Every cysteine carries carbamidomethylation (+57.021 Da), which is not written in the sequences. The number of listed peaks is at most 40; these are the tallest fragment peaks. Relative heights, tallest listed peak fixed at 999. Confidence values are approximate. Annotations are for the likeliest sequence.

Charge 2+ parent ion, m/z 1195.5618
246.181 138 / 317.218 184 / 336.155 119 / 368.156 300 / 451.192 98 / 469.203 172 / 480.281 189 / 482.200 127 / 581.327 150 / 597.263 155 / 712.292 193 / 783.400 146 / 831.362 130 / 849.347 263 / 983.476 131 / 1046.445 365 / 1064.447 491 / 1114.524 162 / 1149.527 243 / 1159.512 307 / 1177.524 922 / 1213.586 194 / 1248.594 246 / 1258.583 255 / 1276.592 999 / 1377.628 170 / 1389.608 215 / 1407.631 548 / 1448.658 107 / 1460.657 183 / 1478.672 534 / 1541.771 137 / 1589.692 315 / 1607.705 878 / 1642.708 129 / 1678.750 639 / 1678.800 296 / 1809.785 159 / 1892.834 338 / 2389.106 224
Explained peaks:
246.181	y2
317.218	y3
336.155	internal TYA
368.156	b3
451.192	b4-H2O
469.203	b4
480.281	y4
482.200	internal HTQN[Deamidated]
581.327	y5
597.263	b5
712.292	b6
783.400	y7
831.362	b15-NH3++
849.347	b7
983.476	y9
1064.447	b9
1114.524	y10
1149.527	a10
1159.512	b10-H2O
1177.524	b10
1213.586	y11
1248.594	a11
1258.583	b11-H2O
1276.592	b11
1389.608	b12-H2O
1407.631	b12
1460.657	b13-H2O
1478.672	b13
1541.771	y14
1589.692	b14-H2O
1607.705	b14
1678.750	b15
1809.785	b16
1892.834	b17-H2O
Plausible peptides:
* TEHTQN[Deamidated]HSQIVMAEAMTYAVK (confidence 95%)
Elemental formula: C101H160N28O35S2
Share of listed intensity explained: 89%
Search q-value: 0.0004
Precursor neutral mass: 2389.109 Da

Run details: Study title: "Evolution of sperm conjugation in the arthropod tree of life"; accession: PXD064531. The study traces how sperm conjugation evolved across arthropods and uses comparative proteomics of spermatostyles (sperm conjugate structures) from true bugs to test for molecular convergence with beetles. Spermatostyles pooled from several males were prepared in two replicate samples per species, each split into four gel slices. Recorded for this sample: organism: Cuerna striata; material: spermatostyles (pooled from several males); extract: SDS-PAGE gel slice, in-gel tryptic digest; fraction: gel slice 3. The peptides result from digestion with trypsin. The instrument in this experiment was Orbitrap Fusion Lumos.